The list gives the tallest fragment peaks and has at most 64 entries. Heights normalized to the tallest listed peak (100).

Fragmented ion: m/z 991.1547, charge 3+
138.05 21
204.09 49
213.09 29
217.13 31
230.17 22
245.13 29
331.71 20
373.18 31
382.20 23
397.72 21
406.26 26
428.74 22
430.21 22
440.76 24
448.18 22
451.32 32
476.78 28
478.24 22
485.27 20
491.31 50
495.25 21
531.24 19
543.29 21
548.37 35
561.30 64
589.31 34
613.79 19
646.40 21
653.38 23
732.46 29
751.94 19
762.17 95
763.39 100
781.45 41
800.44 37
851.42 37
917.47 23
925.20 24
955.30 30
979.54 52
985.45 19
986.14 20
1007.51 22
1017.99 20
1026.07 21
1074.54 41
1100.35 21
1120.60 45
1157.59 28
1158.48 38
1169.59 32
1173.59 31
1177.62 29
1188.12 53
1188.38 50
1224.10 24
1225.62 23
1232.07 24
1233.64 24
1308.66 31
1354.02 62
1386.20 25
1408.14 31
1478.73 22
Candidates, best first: {"[+304.2071]-AGQSDPFLGMIM[+15.9949]GLGGGM[+15.9949]DFDSK[+304.2071]": 0.80, "another sequence or form": 0.20}
Measured neutral mass: 2970.442 Da
Ion assignments:
451.32	y1
653.38	y3
800.44	y4
763.39	b5
1007.51	b7
1120.60	b8
1177.62	b9
1308.66	b10

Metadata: The sample derives from Homo sapiens. Conditions of this sample: run type: fraction series; material: spinal cord tissue; extract: high-pH reversed-phase peptide fraction; fraction: 06. Peptides were generated by digestion with trypsin. Which instrument and fragmentation? Orbitrap Astral and HCD.